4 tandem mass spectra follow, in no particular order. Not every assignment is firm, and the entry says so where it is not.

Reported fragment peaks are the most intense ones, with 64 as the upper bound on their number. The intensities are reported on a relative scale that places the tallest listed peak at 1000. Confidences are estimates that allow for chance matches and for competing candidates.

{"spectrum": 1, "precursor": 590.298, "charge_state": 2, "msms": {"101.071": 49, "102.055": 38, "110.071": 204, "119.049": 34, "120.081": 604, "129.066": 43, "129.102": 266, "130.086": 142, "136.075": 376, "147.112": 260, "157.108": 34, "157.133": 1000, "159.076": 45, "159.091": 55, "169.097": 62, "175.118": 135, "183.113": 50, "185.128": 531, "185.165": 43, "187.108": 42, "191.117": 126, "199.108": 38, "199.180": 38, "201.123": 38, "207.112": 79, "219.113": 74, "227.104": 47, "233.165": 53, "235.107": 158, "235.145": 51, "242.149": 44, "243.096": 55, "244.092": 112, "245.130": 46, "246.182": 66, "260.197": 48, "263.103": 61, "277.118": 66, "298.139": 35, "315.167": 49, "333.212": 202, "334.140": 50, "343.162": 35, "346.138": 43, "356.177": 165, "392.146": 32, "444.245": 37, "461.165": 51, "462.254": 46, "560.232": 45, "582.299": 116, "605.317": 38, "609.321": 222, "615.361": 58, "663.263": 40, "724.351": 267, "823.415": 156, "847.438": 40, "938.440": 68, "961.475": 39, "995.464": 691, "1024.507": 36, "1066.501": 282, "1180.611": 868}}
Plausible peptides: no confident match
Neutral mass: 1178.581 Da

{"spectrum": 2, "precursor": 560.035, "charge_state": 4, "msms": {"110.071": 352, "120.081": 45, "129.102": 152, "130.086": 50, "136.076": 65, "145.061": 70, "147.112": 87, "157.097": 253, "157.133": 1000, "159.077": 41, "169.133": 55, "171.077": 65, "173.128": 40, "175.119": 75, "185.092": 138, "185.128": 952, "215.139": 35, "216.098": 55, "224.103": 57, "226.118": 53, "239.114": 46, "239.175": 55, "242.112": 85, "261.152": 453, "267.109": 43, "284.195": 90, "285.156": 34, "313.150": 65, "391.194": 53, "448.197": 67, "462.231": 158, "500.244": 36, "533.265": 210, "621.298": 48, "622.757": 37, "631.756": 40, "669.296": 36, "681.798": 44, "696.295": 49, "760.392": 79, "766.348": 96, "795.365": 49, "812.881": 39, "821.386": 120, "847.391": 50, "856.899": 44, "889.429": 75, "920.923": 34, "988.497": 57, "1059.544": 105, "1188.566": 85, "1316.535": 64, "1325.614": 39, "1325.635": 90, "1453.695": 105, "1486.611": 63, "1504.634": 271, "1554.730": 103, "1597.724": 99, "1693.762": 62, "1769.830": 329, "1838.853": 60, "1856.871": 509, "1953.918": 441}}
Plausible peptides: {"AIVPSGASTGAHEAVELRDGD[Carbamidomethyl]K": "35%", "AIVPSGASTGAHEAVELRD[Carbamidomethyl]GDK": "35%"}
Neutral mass: 2236.111 Da
Ion assignments, assuming the first:
  147.112 y1
  760.392 y6
  889.429 y7
  988.497 y8
  1059.544 y9
  1188.566 y10
  1325.635 y11
  1453.695 y13
  1554.730 y14
  821.386 y15(2+)
  856.899 y16(2+)
  1769.830 y17
  1856.871 y18
  1953.918 y19
  185.128 b2
  284.195 b3
  129.102 y1-18
  130.086 y1-17
  812.881 y15-17(2+)
  1838.853 y18-18
  157.133 a2
  145.061 SG internal
  157.097 PS-28 internal
  159.077 AS internal
  185.092 PS internal
  216.098 SGA internal
  224.103 PSG-18 internal
  239.114 HE-28 internal
  242.112 PSG internal
  267.109 HE internal
  313.150 PSGA internal
  110.071 immonium H

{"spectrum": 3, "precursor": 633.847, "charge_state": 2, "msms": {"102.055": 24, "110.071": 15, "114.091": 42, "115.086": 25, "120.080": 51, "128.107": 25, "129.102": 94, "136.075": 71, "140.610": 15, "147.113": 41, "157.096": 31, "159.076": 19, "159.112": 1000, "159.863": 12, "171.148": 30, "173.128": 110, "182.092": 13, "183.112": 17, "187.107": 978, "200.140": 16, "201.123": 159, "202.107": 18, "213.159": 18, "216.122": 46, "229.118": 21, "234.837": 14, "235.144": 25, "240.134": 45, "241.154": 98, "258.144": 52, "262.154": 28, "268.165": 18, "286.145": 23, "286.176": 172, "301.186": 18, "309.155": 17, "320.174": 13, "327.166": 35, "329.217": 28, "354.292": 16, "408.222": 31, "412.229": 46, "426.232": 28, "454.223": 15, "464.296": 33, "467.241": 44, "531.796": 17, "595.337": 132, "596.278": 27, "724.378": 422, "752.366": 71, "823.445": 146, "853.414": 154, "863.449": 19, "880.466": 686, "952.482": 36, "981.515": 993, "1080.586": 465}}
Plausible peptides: {"SVVTGVEMFR[Methyl]K": "90%"}
Calculated mass: 1265.6802 Da | Neutral mass: 1265.679 Da | Stretches of unproven order: S1-V2, F9-R10
Ion assignments:
  147.113 y1
  464.296 y3
  595.337 y4
  724.378 y5
  823.445 y6
  412.229 y6(2+)
  880.466 y7
  981.515 y8
  1080.586 y9
  187.107 b2
  286.176 b3
  129.102 y1-18
  863.449 y7-17
  531.796 y9-18(2+)
  268.165 b3-18
  426.232 b5-18
  159.112 a2
  157.096 GV internal
  159.076 TG internal
  173.128 VT-28 internal
  183.112 VT-18 internal
  201.123 VT internal
  229.118 VE internal
  240.134 VTG-18 internal
  258.144 VTG internal
  102.055 immonium E
  120.080 immonium F

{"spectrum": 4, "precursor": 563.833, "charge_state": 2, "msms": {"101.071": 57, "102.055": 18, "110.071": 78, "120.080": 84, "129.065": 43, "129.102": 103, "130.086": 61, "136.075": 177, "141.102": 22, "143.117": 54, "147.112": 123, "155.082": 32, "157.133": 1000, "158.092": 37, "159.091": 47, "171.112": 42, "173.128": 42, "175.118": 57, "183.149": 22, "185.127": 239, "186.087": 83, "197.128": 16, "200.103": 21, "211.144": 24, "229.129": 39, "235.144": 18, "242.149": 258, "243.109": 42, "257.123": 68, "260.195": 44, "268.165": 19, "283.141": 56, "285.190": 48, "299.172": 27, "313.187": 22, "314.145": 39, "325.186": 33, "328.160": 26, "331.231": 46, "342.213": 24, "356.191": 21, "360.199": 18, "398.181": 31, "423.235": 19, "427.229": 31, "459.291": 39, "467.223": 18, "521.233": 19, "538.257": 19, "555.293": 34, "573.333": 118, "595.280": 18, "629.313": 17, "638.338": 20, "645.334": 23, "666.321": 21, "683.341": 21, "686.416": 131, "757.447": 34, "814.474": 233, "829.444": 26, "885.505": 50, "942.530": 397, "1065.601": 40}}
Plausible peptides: {"AIGAGALNQAIK": "99%"}
Calculated mass: 1125.6506 Da | Neutral mass: 1125.651 Da | Stretches of unproven order: A1-I2
Ion assignments:
  147.112 y1
  260.195 y2
  331.231 y3
  459.291 y4
  573.333 y5
  686.416 y6
  757.447 y7
  814.474 y8
  885.505 y9
  942.530 y10
  185.127 b2
  242.149 b3
  313.187 b4
  129.102 y1-18
  130.086 y1-17
  423.235 b6-18
  157.133 a2
  285.190 a4
  129.065 GA internal
  143.117 IG-28 internal
  171.112 IG internal
  186.087 GAG internal
  200.103 QA internal
  243.109 NQ internal
  257.123 GAGA internal
  299.172 ALN internal
  314.145 NQA internal
  356.191 LNQ internal
  427.229 ALNQ internal
  101.071 immonium Q

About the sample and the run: The enzyme used for digestion was trypsin. Instrument for these spectra: Q Exactive. Processing: isotope clusters collapsed and converted to charge 1; other peaks left as measured.